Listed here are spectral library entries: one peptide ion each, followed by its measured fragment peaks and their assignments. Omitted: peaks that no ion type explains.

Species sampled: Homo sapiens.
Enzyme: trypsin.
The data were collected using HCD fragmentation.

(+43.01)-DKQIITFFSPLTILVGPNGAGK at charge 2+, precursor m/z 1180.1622
270.109/88 b2-NH3,
287.134/143 b2,
398.166/257 b3-NH3,
399.221/96 internal SPLT,
415.192/568 b3,
500.281/91 a4,
511.250/232 b4-NH3,
528.275/412 b4,
543.287/225 y6,
600.308/1000 y7,
699.377/305 y8,
812.457/288 y9,
1236.718/439 y13,
1470.828/461 y15,
1617.906/125 y16,
1618.902/200 y16 isotope,
1832.017/122 y18
Match confidence: near certain, 98%